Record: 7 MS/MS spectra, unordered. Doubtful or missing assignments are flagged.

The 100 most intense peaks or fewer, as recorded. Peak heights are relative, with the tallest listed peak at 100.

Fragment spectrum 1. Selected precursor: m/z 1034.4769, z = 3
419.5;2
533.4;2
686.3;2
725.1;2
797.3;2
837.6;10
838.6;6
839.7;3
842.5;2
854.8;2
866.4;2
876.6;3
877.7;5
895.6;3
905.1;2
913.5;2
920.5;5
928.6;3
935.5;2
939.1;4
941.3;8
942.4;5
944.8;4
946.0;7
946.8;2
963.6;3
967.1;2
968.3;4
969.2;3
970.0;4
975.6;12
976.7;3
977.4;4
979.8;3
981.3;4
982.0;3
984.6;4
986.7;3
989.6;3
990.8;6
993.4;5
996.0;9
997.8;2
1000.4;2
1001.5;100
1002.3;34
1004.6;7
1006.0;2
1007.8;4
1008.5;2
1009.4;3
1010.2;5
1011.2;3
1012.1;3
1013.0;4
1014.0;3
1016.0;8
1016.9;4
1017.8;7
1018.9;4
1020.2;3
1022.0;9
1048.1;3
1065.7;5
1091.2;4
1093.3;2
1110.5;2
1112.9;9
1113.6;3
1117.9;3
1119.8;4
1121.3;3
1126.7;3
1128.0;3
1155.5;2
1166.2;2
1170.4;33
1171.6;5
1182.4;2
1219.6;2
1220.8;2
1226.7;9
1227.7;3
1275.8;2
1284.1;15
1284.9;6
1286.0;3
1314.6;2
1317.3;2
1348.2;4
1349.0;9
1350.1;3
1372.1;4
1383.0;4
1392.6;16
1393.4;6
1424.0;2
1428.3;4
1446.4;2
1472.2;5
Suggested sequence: not identified

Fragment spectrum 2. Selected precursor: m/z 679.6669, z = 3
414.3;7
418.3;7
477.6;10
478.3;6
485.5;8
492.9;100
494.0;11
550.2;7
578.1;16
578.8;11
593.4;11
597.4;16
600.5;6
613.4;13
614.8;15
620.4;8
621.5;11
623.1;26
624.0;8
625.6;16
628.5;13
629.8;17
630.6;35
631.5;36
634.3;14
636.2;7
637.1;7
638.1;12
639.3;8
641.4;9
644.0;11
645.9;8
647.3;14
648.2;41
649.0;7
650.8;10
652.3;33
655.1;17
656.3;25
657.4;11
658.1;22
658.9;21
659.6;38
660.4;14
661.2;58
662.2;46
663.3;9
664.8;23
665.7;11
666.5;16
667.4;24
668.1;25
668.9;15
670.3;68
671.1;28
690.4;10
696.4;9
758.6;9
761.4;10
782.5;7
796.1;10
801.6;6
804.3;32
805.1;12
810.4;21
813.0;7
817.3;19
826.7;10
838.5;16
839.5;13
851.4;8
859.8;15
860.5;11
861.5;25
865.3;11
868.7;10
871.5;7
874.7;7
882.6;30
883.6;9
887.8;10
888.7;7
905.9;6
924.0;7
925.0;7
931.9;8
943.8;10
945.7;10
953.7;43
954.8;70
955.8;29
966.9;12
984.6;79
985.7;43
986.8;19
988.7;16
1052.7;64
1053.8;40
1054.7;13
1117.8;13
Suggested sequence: KGDEPEPEAVPEKPDEAAK picked at isotope +1
Posterior probability: 0.99
Modified residues: none | Calculated monoisotopic mass: 2034.9746 Da | Cleavages seen: 11 of 18 | Protein match: Uncharacterized protein (SELMODRAFT_446268, D8SPZ7) | Protein positions: 1182-1200 | Protein's organism: Selaginella moellendorffii
Fragment assignments: 418.3: y4; 477.6: b9++; 492.9: y9++; 578.1: y11++; 630.6: y6; 637.1: y18+++; 758.6: y7; 804.3: y15++; 868.7: y16++; 874.7: b16++; 882.6: b8; 883.6: b8 13C; 887.8: y8; 888.7: y8 13C; 945.7: b18++ or y18-H2O++; 953.7: b9; 954.8: y18++; 984.6: y9; 985.7: y9 13C; 1052.7: b10; 1053.8: b10 13C

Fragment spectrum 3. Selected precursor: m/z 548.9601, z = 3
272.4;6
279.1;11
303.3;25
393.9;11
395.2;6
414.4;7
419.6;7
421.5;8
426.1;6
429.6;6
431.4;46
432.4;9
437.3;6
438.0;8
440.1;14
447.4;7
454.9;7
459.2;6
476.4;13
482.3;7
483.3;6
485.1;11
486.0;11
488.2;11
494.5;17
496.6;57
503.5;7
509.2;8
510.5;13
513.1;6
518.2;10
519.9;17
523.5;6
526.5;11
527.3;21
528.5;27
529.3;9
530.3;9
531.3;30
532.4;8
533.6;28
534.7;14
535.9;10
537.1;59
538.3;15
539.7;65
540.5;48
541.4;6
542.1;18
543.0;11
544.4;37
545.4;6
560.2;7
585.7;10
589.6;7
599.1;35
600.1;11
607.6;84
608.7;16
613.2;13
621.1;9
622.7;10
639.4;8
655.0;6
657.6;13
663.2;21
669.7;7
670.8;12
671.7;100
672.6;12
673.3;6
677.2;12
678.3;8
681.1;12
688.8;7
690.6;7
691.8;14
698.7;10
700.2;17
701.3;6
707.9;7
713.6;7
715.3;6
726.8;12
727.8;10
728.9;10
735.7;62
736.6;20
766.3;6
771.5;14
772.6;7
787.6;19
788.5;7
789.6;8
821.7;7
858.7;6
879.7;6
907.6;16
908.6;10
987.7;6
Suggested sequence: NRPSPSFSNLLQGAR picked at isotope +1
Posterior probability: 0.99
Modified residues: none | Calculated monoisotopic mass: 1642.8540 Da | Cleavages seen: 9 of 14
Fragment assignments: 303.3: y3; 393.9: b7++; 431.4: y4; 432.4: y4 13C; 494.5: b9++ or y9-H2O++; 503.5: y9++; 544.4: y5; 545.4: y5 13C; 607.6: b11++; 657.6: y6; 671.7: b12++; 700.2: b13++; 735.7: b14++; 771.5: y7; 772.6: y7 13C; 858.7: y8

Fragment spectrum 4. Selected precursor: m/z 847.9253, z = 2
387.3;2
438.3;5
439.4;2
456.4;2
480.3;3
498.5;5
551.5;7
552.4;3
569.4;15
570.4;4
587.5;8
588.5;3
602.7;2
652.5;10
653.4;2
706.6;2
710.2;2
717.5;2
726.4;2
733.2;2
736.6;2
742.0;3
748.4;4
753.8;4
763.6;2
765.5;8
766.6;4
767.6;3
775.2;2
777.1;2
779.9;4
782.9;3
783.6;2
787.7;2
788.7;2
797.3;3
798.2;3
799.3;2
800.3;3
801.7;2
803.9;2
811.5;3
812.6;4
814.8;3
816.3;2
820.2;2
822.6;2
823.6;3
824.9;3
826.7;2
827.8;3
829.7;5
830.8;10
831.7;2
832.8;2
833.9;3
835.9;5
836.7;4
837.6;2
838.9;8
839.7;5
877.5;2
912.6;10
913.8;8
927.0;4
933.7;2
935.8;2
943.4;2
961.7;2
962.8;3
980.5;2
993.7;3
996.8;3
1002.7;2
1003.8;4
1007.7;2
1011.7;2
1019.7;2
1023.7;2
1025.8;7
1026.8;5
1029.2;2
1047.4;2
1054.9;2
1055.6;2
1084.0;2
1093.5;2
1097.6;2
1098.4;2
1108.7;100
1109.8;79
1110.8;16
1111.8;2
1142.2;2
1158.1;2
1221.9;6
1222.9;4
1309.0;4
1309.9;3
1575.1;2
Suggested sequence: SLDASIPVFLGW[Dioxidation]DSR
Posterior probability: 0.85
Modified residues: dioxidation on W12 | Calculated monoisotopic mass: 1693.8312 Da | Precursor mass error: +2.9 ppm | Cleavages seen: 6 of 14
Fragment assignments: 456.4: b5-H2O; 569.4: b6-H2O; 570.4: b6-H2O 13C; 587.5: b6; 588.5: b6 13C; 652.5: y5; 653.4: y5 13C; 765.5: y6; 766.6: y6 13C; 783.6: b8; 838.9: prec-H2O++; 912.6: y7; 993.7: y8-H2O; 1025.8: b10-H2O; 1026.8: b10-H2O 13C; 1108.7: y9; 1109.8: y9 13C; 1221.9: y10; 1222.9: y10 13C; 1309.0: y11; 1309.9: y11 13C

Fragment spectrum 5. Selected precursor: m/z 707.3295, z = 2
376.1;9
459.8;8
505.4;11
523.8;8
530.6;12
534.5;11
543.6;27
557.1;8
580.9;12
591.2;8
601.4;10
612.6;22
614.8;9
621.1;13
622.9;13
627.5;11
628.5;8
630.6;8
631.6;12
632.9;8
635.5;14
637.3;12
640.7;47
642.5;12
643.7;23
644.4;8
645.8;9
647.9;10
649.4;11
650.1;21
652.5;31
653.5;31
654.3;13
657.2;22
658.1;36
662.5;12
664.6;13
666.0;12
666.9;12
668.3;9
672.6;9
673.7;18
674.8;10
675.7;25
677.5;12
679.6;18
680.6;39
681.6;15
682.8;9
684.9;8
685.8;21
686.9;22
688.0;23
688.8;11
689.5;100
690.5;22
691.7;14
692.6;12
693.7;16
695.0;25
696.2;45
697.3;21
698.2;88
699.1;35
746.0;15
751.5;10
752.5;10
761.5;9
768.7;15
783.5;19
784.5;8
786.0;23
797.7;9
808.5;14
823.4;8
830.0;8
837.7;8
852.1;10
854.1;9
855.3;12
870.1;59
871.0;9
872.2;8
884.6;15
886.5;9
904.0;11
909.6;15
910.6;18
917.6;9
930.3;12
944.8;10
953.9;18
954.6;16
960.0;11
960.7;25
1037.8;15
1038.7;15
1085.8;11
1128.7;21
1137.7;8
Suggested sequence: M[Oxidation]EVQSAVFSQDR picked at isotope +1
Posterior probability: 0.40
Fragment assignments: 376.1: b3; 591.2: b5; 644.4: b6-H2O; 652.5: y5; 698.2: prec-H2O++; 751.5: y6; 909.6: y8

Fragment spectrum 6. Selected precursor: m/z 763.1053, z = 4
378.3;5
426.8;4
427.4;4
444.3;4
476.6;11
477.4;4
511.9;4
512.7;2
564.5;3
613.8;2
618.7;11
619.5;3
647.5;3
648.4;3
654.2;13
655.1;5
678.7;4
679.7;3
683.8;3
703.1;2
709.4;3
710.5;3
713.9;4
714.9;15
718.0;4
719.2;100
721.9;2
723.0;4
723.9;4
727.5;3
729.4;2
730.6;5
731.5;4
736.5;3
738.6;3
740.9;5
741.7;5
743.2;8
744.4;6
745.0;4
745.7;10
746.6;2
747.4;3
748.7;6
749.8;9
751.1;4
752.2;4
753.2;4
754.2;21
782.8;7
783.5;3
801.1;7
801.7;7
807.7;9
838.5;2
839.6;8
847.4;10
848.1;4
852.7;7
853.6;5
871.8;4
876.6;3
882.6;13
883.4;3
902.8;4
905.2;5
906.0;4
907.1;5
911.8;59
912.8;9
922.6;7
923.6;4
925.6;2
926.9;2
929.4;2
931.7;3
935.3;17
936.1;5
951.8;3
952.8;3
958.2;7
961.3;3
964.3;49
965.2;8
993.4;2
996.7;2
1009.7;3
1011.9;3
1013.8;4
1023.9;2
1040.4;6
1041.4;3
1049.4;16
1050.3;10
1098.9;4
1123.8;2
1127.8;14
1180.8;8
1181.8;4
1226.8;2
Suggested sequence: ASSASEDVHENVEEEQAN[Deamidated]VAVPHQVSER picked at isotope +1
Posterior probability: 0.50
Close rivals: ASSASEDVHENVEEEQ[Deamidated]ANVAVPHQVSER picked at isotope +1, 0.25; ASSASEDVHENVEEEQANVAVPHQVSER picked at isotope +2, 0.05; ASSASEDVHEN[Deamidated]VEEEQANVAVPHQVSER picked at isotope +1, 0.05
The extra dalton could be deamidation or an isotope peak.
Protein match: Uncharacterized protein (SELMODRAFT_446268, D8SPZ7) | Protein's organism: Selaginella moellendorffii
Fragment assignments under the best match: 476.6: y8++; 648.4: b7; 719.2: a8; 747.4: b8; 807.7: b15++; 839.6: y22+++; 847.4: y15++; 882.6: y23+++; 911.8: y24+++ or y16++; 935.3: y25+++; 964.3: b18++ or y26+++; 1049.4: b20++

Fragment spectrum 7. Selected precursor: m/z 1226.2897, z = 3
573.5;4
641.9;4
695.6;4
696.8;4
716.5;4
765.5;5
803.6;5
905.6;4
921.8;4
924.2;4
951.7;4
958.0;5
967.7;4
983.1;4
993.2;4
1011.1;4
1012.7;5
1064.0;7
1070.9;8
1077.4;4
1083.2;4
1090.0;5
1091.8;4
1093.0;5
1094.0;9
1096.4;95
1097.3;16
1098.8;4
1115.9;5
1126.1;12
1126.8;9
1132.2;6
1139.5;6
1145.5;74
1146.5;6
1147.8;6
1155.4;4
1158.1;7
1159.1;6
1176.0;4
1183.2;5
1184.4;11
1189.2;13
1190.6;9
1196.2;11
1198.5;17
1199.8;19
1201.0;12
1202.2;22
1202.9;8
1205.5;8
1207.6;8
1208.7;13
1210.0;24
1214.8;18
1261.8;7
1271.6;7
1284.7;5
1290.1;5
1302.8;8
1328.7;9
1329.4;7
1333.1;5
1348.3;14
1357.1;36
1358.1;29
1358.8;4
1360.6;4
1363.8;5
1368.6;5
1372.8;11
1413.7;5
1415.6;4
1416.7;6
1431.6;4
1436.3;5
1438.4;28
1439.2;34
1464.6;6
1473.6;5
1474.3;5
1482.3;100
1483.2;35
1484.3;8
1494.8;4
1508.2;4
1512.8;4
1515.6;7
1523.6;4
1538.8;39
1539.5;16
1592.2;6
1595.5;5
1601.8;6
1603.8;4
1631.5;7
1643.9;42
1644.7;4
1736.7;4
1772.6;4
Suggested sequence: DQFPILSYGDFYQ[Deamidated]LAGVVAVEVTGGPEIPFHPGR
Posterior probability: 0.60
Fragment assignments: 1096.4: y31+++; 1145.5: y32+++; 1207.6: b22++; 1328.7: y25++; 1348.3: y26-H2O++; 1357.1: y26++; 1439.2: y27++; 1482.3: y28++; 1538.8: y29++; 1595.5: y30++; 1643.9: y31++

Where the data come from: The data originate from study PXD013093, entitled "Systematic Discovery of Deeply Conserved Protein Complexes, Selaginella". Source organism: Selaginella moellendorffii. Protease: trypsin. For these measurements the instrument was Orbitrap Fusion Lumos. Expect fragment mass errors of up to 0.5 m/z.